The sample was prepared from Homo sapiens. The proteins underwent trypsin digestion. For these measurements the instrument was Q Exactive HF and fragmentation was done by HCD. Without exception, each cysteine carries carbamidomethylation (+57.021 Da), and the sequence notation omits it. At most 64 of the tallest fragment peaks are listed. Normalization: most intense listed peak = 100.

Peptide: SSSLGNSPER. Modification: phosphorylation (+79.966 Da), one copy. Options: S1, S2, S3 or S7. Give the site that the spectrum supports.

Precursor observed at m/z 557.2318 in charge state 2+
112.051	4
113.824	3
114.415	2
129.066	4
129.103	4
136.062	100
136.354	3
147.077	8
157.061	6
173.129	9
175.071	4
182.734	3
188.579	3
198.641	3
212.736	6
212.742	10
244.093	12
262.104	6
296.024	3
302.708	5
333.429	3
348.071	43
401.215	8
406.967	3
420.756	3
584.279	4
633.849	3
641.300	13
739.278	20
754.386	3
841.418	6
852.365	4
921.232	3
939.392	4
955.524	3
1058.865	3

Localized to S7: SSSLGNS(+79.97)PER. Ion(s) b3 at 262.104, y6 at 739.278 and y7 at 852.365: match for S7, no match for S3. Ion evidence (b2 at 175.071, b3 at 262.104 and y6 at 739.278) fits S7, not S2. The assignment to S7 agrees with b2 at 175.071, b3 at 262.104 and y6 at 739.278, while the assignment to S1 does not.

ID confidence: secure, 99%
Peak assignments: y3 at 401.215 | y6 at 739.278 | y7 at 852.365 | y8 at 939.392 | b2 at 175.071 | b3 at 262.104 | y5-98 at 584.279 | y6-98 at 641.300 | y7-98 at 754.386 | y8-98 at 841.418 | b2-18 at 157.061 | b3-18 at 244.093 | a2 at 147.077